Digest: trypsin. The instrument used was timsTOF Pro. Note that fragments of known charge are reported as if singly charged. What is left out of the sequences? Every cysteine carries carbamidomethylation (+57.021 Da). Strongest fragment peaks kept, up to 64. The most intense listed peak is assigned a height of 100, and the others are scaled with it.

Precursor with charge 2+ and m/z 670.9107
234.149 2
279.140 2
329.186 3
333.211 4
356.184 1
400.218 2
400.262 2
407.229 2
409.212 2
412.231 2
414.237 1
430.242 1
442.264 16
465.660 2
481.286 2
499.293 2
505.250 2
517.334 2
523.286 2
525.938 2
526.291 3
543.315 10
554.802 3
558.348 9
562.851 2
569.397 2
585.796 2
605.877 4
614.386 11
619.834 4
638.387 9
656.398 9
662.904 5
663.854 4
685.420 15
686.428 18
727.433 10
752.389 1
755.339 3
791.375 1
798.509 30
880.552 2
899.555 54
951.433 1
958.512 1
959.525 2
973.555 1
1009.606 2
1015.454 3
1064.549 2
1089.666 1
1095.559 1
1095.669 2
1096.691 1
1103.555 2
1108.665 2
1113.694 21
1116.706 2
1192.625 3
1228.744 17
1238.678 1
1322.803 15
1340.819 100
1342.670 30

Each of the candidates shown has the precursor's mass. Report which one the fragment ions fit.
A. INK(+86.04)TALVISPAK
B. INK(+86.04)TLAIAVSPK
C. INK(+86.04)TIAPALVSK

Selected: C, INK(+86.04)TIAPALVSK.

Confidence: 0.90
Peak labels:
234.149 → y2
333.211 → y3
517.334 → y5
614.386 → y6
685.420 → y7
798.509 → y8
899.555 → y9
1113.694 → y10
442.264 → b3
543.315 → b4
656.398 → b5
727.433 → b6
1095.669 → y10-H2O
526.291 → b4-NH3
638.387 → b5-H2O
1089.666 → b10-H2O
1340.819 → parent